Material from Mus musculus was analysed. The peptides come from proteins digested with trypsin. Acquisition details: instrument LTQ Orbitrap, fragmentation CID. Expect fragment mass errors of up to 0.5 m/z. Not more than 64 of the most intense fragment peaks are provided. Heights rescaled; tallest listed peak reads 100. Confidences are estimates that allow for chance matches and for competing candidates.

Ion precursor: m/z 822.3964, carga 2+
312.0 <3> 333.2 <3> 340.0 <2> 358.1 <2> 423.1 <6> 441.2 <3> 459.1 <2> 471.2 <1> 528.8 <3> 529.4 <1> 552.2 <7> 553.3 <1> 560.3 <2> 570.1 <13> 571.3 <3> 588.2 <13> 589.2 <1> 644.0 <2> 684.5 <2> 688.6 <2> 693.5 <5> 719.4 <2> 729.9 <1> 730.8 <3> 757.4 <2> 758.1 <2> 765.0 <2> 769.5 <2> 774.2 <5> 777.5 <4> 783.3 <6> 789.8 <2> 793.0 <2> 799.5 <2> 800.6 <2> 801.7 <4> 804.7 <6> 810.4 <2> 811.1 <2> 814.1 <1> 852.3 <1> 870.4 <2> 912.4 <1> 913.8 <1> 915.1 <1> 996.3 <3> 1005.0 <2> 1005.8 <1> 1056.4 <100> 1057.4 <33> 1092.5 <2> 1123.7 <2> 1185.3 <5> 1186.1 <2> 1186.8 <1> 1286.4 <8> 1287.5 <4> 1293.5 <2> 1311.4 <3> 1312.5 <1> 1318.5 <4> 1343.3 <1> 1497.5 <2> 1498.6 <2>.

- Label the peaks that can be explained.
  333.2  y2+
774.2  y7+
423.1  y8++
1056.4  y11+
528.8  y11++
1185.3  y12+
1286.4  y13+
693.5  y14++
358.1  b3+
1311.4  b14+
1497.5  b15+
441.2  b4-H2O+
560.3  a5+
570.1  b5-H2O+ or y5-H2O+
588.2  y5+ or b5+
1057.4  y11+ M+1
1287.5  y13+ M+1
1312.5  b14+ M+1
1498.6  b15+ M+1

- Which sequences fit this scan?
  EEVTEPGGAGEAALWK (very strong)

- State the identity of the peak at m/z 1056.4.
  The ion y11+ accounts for m/z 1056.4: the last 11 residues (PGGAGEAALWK), charge 1+.